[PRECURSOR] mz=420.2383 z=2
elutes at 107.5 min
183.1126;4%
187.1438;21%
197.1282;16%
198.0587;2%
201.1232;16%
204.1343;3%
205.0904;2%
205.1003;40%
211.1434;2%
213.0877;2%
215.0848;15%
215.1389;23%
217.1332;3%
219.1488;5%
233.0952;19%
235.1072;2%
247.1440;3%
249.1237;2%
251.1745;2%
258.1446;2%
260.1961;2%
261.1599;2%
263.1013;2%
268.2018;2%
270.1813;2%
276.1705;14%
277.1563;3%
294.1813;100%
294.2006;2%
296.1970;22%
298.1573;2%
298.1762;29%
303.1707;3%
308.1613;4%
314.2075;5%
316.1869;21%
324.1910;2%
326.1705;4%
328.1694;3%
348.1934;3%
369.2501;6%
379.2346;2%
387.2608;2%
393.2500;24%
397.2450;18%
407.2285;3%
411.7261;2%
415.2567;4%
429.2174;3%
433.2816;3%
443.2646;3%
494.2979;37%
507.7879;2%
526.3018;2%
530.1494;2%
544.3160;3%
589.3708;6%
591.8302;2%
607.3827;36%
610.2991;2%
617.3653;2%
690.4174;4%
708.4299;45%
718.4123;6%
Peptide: MTLTVFK, 99%
PTMs: none; Theoretical neutral mass: 838.4623 Da; Error: -0.3 ppm; Intensity explained: 84%; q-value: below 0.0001; Organism: Chlorobaculum tepidum; Observed mass: 838.462 Da; Order not shown by the fragments: F6-K7
Fragment annotation: TV-H2O internal at 183.1126 | TL-CO internal at 187.1438 | TL-H2O internal at 197.1282 | TV internal at 201.1232 | a2+ at 205.1003 | b2-H2O+ at 215.0848 | TL internal at 215.1389 | VF-CO internal at 219.1488 | b2+ at 233.0952 | VF internal at 247.1440 | y2-H2O+ at 276.1705 | y2-NH3+ at 277.1563 | y2+ at 294.1813 | LTV-H2O internal at 296.1970 | TLT-H2O internal at 298.1762 | LTV internal at 314.2075 | TLT internal at 316.1869 | b3-H2O+ at 328.1694 | TVF internal at 348.1934 | y3+ at 393.2500 | parent-NH3++ at 411.7261 | TLTV internal at 415.2567 | b4-H2O+ at 429.2174 | y4+ at 494.2979 | y5-H2O+ at 589.3708 | y5+ at 607.3827 | y6-H2O+ at 690.4174 | y6+ at 708.4299

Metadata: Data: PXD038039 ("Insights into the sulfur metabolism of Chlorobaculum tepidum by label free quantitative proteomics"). The sample comes from Chlorobaculum tepidum TLS. Experimental condition: material: whole cell lysate; time: 40 hours post incubation. The peptides result from digestion with trypsin. The experiment used HCD for fragmentation.